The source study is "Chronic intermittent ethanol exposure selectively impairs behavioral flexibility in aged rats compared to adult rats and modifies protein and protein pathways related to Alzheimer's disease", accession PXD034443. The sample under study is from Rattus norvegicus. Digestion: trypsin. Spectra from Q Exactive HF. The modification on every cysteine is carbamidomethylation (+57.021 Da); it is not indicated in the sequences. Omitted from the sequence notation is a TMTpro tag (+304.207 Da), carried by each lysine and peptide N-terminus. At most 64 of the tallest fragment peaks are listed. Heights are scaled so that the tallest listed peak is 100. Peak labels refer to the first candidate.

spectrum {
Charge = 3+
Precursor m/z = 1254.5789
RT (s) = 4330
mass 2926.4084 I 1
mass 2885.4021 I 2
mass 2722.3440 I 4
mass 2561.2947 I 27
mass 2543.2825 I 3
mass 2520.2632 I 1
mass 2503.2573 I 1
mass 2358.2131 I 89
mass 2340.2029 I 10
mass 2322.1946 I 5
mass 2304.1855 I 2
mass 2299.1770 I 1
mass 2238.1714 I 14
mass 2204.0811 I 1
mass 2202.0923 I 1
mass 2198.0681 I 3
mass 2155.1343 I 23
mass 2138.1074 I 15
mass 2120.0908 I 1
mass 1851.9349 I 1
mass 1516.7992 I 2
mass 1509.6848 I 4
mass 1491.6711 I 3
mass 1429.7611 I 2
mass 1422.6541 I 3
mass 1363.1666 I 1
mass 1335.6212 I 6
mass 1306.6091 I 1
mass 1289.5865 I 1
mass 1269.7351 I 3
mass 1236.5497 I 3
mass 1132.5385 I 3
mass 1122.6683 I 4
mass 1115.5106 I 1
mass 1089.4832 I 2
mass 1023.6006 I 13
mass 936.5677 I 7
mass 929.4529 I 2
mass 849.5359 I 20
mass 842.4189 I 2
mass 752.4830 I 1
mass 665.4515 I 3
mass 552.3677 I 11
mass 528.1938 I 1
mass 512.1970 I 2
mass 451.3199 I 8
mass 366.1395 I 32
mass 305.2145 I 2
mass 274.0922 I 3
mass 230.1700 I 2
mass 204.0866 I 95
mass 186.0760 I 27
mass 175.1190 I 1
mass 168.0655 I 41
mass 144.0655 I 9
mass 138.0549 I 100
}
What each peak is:
m/z 451.3199: y1
m/z 552.3677: y2
m/z 665.4515: y3
m/z 752.4830: y4
m/z 849.5359: y5
m/z 936.5677: y6
m/z 1023.6006: y7
m/z 1122.6683: y8
m/z 1269.7351: y9
m/z 1429.7611: y10
m/z 1516.7992: y11
m/z 1132.5385: b7
m/z 1306.6091: b9
m/z 1115.5106: b7-NH3
m/z 1289.5865: b9-NH3
m/z 138.0549: HexNAc fragment oxonium
m/z 144.0655: HexNAc fragment oxonium
m/z 168.0655: HexNAc-2H2O oxonium
m/z 186.0760: HexNAc-H2O oxonium
m/z 204.0866: HexNAc oxonium
m/z 366.1395: HexHexNAc oxonium
m/z 512.1970: HexHexNAcFuc oxonium
m/z 528.1938: Hex2HexNAc oxonium
m/z 2155.1343: Y0
m/z 2358.2131: Y1
m/z 2561.2947: Y2
m/z 2885.4021: Y4
m/z 305.2145: intact tag
Suggested sequence: GN[+1606.5867]YSCFVSSPSITK
Reliability: 90%
Modifications: an N-glycan of composition HexNAc4Hex4Fuc1 on N2
Elemental formula: C145[13C]14H255N23[15N]4O73S
Monoisotopic mass: 3760.7143 Da
Error: +0.1 ppm
Intensity explained: 84%
Backbone bonds with an ion: 11 of 13
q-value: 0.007
Protein match: Contactin-1 (Cntn1, Q63198)
Residues: 207-220
Measured neutral mass: 3760.715 Da
Residues whose order the peaks leave open: G1-Y3